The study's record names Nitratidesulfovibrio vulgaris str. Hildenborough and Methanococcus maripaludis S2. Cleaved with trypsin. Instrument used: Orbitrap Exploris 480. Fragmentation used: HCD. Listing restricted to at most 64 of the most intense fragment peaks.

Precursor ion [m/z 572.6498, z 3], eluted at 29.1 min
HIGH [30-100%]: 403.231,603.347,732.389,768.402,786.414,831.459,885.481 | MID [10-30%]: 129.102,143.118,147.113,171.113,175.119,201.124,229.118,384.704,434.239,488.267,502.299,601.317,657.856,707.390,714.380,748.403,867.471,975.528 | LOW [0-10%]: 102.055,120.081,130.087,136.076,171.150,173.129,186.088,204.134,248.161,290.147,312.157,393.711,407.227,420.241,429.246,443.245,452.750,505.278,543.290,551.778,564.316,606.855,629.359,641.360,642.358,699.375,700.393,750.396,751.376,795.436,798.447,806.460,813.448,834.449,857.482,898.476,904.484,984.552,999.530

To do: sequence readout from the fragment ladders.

Precursor neutral mass is 1714.928 Da (m/z 572.6498, charge state 3+).

y series, C-terminal residue first, counted from water plus a proton (19.018):
y1 175.119: +156.101 = R
y2 290.147: +115.028 = D
y3 403.231: +113.084 = L/I
y4 502.299: +99.068 = V
y5 603.347: +101.048 = T
y6 732.389: +129.042 = E
y7 831.459: +99.070 = V
Intact peptide (MH+) less the final y ion: 884.48 = a gap that this step does not resolve

The b ladder begins at 1.007 (a proton) and is read from the N-terminus:
b2 186.088: +185.081 = perhaps A + N, or G + Q (order unknown)
b ion 543.290: +357.202 = a gap that this step does not resolve
b ion 642.358: +99.068 = V
b ion 699.375: +57.017 = G
b ion 786.414: +87.039 = S
b ion 885.481: +99.067 = V
b ion 984.552: +99.071 = V

Partial sequence: <gap 185.081><gap 357.202>VGSVVETVLDR. Read L as L or I.

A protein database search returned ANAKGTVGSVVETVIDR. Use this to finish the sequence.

185.081 Da is AN, whose residues add up to 185.080.
357.202 Da is AKGT, whose residues add up to 357.201.
Calculated mass 1714.921 Da; observed 1714.928 Da.

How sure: 99%
Ions assigned: 102.055 -> Imm-E | 173.129 -> internal-TV-28 | 175.119 -> y_1 | 186.088 -> b_2 | 201.124 -> internal-TV | 229.118 -> internal-VE | 290.147 -> y_2 | 384.704 -> b_9-18^2+ | 393.711 -> b_9^2+ | 403.231 -> y_3 | 407.227 -> y_7-18^2+ | 434.239 -> b_10-18^2+ | 443.245 -> b_10^2+ | 502.299 -> y_4 | 543.290 -> b_6 | 603.347 -> y_5 | 642.358 -> b_7 | 657.856 -> y_13-17^2+ | 699.375 -> b_8 | 714.380 -> y_6-18 | 732.389 -> y_6 | 768.402 -> b_9-18 | 786.414 -> b_9 | 813.448 -> y_7-18 | 831.459 -> y_7 | 857.482 -> a_10 | 867.471 -> b_10-18 | 885.481 -> b_10 | 984.552 -> b_11